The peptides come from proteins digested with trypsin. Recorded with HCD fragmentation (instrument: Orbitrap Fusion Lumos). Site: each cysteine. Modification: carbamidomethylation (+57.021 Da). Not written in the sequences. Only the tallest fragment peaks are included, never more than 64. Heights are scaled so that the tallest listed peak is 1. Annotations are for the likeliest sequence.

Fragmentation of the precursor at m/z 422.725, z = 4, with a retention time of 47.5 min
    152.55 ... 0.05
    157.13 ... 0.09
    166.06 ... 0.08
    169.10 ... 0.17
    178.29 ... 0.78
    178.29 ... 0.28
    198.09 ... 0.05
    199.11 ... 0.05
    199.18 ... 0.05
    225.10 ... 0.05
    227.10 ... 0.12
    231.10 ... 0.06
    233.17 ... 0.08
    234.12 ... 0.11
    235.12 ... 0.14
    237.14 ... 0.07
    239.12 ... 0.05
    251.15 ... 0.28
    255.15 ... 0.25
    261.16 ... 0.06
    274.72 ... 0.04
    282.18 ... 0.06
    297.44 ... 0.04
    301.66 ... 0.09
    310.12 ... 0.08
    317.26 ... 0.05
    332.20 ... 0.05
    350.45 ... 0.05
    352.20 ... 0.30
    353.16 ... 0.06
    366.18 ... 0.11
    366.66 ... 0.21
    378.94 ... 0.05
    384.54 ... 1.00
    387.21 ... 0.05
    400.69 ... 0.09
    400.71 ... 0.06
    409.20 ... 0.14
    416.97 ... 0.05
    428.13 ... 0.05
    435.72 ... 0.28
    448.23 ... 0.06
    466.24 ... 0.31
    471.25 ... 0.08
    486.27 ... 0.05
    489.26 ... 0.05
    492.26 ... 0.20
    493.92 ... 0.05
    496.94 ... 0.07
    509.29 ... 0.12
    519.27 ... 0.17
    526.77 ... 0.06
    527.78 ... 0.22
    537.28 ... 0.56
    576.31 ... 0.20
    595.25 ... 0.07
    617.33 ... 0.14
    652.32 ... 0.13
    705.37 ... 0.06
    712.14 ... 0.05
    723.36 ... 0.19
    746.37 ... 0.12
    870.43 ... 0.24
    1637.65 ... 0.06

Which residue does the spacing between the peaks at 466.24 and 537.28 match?
The spacing of 71.04 matches alanine (A), whose residue mass is 71.04.

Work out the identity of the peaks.
255.15 y2 +HV, 489.26 y4 +HP, 652.32 y5 +Y, 723.36 y6 +A, 870.43 y7 +F, 435.72 y7^2, 492.26 y8^2 +L, 527.78 y9^2 +A, 576.31 y10^2 +P, 384.54 y10^3, 251.15 b2 +IH, 352.20 b3 +T, 466.24 b5 +GG, 537.28 b6 +A, 705.37 b8 +PA, 237.14 y2-H2O, 471.25 y4-H2O, 448.23 b5-H2O, 519.27 b6-H2O, 509.29 a6, 169.10 internal-AP, 233.17 internal-LF-CO, 235.12 internal-HP, 239.12 internal-HT, 261.16 internal-LF, 282.18 internal-PAL, 332.20 internal-ALF, 353.16 internal-HTGG

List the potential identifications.
IHTGGAPALFAYHPHV (very high)

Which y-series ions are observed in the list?
y2, y4, y5, y6, y7, y8, y9 and y10.

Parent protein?
D-cysteine desulfhydrase (dcyD, Q8XBC7), residues 313 to 328.